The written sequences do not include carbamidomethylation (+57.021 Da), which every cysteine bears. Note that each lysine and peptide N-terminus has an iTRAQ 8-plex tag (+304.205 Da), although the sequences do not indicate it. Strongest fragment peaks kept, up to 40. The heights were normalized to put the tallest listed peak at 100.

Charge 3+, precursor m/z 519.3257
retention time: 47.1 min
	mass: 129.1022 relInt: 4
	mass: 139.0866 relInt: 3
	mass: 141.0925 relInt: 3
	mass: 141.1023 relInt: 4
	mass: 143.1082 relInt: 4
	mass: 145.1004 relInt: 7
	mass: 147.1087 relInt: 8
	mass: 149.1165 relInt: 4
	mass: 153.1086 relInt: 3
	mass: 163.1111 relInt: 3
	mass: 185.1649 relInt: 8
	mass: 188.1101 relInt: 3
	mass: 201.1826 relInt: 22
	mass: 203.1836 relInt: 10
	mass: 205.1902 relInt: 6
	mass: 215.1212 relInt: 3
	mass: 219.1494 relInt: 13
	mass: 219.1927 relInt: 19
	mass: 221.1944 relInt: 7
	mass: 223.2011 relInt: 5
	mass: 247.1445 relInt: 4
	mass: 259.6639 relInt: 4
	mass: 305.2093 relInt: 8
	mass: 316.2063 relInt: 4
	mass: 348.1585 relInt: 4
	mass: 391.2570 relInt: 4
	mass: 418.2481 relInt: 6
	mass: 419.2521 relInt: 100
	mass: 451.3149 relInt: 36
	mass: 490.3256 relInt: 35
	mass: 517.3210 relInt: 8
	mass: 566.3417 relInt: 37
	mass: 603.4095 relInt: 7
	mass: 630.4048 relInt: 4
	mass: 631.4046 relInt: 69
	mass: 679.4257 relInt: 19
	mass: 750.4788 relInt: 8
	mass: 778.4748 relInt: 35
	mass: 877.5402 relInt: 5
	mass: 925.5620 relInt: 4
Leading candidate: NVIFVIDK (high, 99%)
PTMs: only the fixed ones; Chemical formula: C59[13C]14H122N16[15N]2O18; Error: -2.7 ppm; Intensity explained: 71%; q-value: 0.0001; Measured neutral mass: 1554.955 Da; Residues whose order the peaks leave open: V2-I3
Ion assignments:
y1: 451.3149
y2: 566.3417
y3: 679.4257
y5: 925.5620
b1: 419.2521
b3: 631.4046
b4: 778.4748
b5: 877.5402
a1: 391.2570
a2: 490.3256
a3: 603.4095
a4: 750.4788
int(FV-CO): 219.1494
int(FV): 247.1445
intact tag: 305.2093

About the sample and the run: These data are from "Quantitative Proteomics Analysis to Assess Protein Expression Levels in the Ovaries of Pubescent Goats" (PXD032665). The biological source of the sample is Capra hircus. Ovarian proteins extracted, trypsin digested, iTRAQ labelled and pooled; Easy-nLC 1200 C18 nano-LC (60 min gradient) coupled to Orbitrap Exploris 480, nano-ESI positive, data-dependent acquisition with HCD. Sample details: strain: Anhui white goat; material: ovary; itraq mix: prepubertal and pubertal ovaries. The proteins underwent trypsin digestion.